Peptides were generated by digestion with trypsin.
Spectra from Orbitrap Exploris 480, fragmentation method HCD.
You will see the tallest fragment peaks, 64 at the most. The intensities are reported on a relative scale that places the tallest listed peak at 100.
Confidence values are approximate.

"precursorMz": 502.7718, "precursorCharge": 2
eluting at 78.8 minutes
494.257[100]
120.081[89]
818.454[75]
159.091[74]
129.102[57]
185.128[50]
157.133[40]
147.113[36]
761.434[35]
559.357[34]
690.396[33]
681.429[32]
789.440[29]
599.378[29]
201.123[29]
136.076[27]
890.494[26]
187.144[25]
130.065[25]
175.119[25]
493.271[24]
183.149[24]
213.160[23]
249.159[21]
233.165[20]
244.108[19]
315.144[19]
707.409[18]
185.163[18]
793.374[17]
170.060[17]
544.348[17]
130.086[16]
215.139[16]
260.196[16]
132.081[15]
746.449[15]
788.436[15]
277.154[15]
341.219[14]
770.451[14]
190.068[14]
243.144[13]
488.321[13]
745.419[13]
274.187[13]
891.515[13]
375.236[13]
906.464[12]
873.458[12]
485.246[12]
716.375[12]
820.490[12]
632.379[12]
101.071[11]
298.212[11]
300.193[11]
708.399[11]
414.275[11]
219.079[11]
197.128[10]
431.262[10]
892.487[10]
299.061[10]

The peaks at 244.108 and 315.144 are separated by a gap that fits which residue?
The match is alanine (A): gap 71.036, residue mass 71.037.

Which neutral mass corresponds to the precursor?
It is 1003.529 Da, since (m/z − 1.00728) × 2 gives that value.

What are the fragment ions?
imm W at 159.091 | y1 at 175.119 | b2 at 244.108 | internal-ALL at 298.212 | b3 at 315.144 | y3 at 375.236 | y4 at 488.321 | p-NH3++ at 494.257 | y5 at 559.357 | y6 at 690.396 | y7 at 761.434 | y8 at 818.454

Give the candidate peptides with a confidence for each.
{"WGAMALLSR": 0.99}

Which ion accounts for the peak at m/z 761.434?
The ion observed at m/z 761.434 is y7. It represents the last 7 residues (AMALLSR), charge 1+.

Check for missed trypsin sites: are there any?
Missed cleavages: none.

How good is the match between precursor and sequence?
The calculated m/z comes out at 502.7709, for an error of +1.7 ppm.